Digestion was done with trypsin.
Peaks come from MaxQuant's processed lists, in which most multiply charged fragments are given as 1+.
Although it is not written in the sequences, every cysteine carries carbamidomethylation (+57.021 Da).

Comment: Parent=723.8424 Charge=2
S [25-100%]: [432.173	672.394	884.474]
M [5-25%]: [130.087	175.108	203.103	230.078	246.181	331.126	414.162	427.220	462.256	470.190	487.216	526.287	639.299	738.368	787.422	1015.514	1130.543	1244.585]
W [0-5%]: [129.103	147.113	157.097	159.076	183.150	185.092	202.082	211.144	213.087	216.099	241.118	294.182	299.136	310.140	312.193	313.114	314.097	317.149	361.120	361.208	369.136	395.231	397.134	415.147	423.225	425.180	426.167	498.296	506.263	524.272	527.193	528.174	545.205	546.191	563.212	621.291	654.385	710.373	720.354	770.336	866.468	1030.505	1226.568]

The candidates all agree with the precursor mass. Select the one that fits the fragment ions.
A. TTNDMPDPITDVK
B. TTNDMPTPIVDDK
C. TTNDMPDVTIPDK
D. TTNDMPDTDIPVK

TTNDMPDPITDVK (A). How many b and y ions match? 14 for A, 10 for B, 11 for C and 12 for D.

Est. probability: 0.99
What each peak is: 147.113 y1 | 246.181 y2 | 361.208 y3 | 462.256 y4 | 672.394 y6 | 787.422 y7 | 884.474 y8 | 1015.514 y9 | 1130.543 y10 | 1244.585 y11 | 203.103 b2 | 317.149 b3 | 432.173 b4 | 563.212 b5 | 129.103 y1-H2O | 130.087 y1-NH3 | 654.385 y6-H2O | 866.468 y8-H2O | 1226.568 y11-H2O | 185.092 b2-H2O | 299.136 b3-H2O | 414.162 b4-H2O | 415.147 b4-NH3 | 545.205 b5-H2O | 546.191 b5-NH3 | 175.108 a2 | 183.150 int PI-CO | 202.082 int ND-CO | 211.144 int PI | 213.087 int PD | 216.099 int TN | 230.078 int ND | 294.182 int PIT-H2O | 310.140 int PDP | 312.193 int PIT | 313.114 int TND-H2O | 331.126 int TND | 361.120 int NDM | 423.225 int PDPI | 427.220 int DPIT | 524.272 int PDPIT | 526.287 int PITDV | 639.299 int PDPITD